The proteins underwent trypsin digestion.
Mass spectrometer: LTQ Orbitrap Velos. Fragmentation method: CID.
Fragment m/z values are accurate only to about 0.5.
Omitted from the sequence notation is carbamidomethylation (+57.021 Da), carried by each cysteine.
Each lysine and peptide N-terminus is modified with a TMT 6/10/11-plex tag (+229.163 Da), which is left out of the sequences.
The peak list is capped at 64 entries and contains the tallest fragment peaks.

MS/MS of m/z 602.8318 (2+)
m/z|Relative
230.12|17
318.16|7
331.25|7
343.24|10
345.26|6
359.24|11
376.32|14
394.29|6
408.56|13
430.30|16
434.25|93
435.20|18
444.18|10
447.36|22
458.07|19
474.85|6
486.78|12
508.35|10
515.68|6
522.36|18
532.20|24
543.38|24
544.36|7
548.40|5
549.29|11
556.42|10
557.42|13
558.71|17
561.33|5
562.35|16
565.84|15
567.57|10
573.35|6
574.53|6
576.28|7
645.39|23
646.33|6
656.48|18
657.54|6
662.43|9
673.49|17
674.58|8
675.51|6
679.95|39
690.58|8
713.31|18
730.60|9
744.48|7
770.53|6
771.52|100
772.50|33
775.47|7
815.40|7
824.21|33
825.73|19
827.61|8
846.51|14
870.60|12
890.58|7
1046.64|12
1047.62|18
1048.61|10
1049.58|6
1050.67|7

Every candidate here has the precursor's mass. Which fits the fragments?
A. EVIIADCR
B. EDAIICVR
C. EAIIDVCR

C
The b and y ion matches total 4 for A, 4 for B and 12 for C.

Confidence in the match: 99%
Identified fragments: 318.16 = y(2)-NH3, 331.25 = a(1), 359.24 = b(1), 430.30 = b(2), 434.25 = y(3), 435.20 = y(3) iso1, 543.38 = b(3), 544.36 = b(3) iso1, 549.29 = y(4), 645.39 = y(5)-NH3, 646.33 = y(5)-NH3 iso1, 656.48 = b(4), 657.54 = b(4) iso1, 662.43 = y(5), 771.52 = b(5), 772.50 = b(5) iso1, 775.47 = y(6), 846.51 = y(7), 870.60 = b(6)